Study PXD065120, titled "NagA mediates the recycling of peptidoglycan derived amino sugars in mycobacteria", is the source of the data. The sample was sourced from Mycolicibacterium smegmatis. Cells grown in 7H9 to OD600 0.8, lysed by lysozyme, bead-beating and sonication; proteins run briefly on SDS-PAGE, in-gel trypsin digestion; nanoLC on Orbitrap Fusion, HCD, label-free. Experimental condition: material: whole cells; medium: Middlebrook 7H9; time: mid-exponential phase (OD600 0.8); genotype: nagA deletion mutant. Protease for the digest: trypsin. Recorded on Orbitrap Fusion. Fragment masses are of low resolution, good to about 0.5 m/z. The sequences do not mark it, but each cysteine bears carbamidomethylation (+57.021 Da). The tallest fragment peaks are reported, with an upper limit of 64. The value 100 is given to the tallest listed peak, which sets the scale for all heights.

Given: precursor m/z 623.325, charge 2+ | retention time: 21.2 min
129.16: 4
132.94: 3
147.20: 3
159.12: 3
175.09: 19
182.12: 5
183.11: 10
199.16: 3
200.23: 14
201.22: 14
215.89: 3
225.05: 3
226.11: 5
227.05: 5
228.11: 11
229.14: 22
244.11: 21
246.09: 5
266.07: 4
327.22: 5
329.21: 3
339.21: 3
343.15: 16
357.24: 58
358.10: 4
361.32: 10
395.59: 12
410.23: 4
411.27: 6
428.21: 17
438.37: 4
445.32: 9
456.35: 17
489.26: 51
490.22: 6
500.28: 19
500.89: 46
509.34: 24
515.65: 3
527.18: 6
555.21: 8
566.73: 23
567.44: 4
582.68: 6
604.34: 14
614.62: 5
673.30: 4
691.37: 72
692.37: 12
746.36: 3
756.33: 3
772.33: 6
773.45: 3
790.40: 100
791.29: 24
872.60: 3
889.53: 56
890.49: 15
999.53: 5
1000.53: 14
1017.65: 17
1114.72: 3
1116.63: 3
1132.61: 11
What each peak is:
y7+ 790.40
y6+ 691.37
b3+ 357.24
y8+ 889.53
y4+ 489.26
y7+ M+1 791.29
y9++ 509.34
y10++ 566.73
b2+ 229.14
y9-H2O++ 500.28
y1+ 175.09
y9+ 1017.65
b4+ 456.35
a4+ 428.21
y3-H2O+ 343.15
y8+ M+1 890.49
y5+ 604.34
y9-NH3+ 1000.53
y7++ 395.59
y6+ M+1 692.37
y10+ 1132.61
y3+ 361.32
y8++ 445.32
b5+ 555.21
y7-H2O+ 772.33
y4+ M+1 490.22
y9-H2O+ 999.53
y6-H2O+ 673.30
b3+ M+1 358.10
b4-H2O+ 438.37
b3-H2O+ 339.21
a3+ 329.21
y10-H2O+ 1114.72
Proposed peptide: LDQVVSDKGER - near certain, 99%
Mods: none | Molecular formula: C51H88N16O20 | Calculated monoisotopic mass: 1244.6361 Da | Explained intensity: 76% | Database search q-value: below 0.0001 | Measured neutral mass: 1244.635 Da | Residues the ladder does not order: G9-E10